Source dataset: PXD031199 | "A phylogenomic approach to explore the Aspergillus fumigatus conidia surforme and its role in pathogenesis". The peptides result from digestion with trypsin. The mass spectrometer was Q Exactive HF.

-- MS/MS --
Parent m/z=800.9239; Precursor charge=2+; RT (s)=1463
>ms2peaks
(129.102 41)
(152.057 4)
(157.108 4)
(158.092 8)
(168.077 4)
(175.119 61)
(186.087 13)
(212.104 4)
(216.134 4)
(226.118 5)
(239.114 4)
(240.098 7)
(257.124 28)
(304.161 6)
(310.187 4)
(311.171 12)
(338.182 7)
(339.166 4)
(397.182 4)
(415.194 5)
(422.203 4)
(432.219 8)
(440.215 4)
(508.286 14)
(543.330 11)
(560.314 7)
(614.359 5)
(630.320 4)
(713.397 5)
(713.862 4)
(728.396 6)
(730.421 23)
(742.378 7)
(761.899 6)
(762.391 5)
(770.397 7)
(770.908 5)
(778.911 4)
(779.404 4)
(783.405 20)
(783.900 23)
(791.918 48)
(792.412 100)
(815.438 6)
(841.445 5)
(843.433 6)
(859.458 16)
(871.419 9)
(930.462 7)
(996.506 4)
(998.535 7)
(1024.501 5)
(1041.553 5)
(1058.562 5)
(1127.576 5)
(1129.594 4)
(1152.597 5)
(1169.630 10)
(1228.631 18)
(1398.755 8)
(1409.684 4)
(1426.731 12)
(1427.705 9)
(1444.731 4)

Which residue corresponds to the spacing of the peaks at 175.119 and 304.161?
The gap is 129.042, which matches glutamate (E), residue mass 129.043.

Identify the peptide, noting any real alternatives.
QGAVTEREGLKQER
Certainty: secure

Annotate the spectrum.
m/z 157.108: y1-H2O
m/z 158.092: a2
m/z 168.077: b2-H2O
m/z 175.119: y1
m/z 186.087: b2
m/z 239.114: b3-H2O
m/z 240.098: b3-NH3
m/z 257.124: b3
m/z 304.161: y2
m/z 338.182: b4-H2O
m/z 339.166: b4-NH3
m/z 415.194: y3-NH3
m/z 432.219: y3
m/z 440.215: b5-NH3
m/z 508.286: y8++
m/z 560.314: y4
m/z 713.397: y6-NH3
m/z 713.862: b13++
m/z 730.421: y6
m/z 742.378: b7
m/z 791.918: prec-H2O++
m/z 792.412: prec-NH3++
m/z 841.445: y7-H2O
m/z 843.433: a8
m/z 859.458: y7
m/z 871.419: b8
m/z 998.535: y8-NH3
m/z 1024.501: b10-NH3
m/z 1127.576: y9-NH3
m/z 1152.597: b11-NH3
m/z 1169.630: b11
m/z 1228.631: y10-NH3
m/z 1409.684: b13-NH3
m/z 1426.731: b13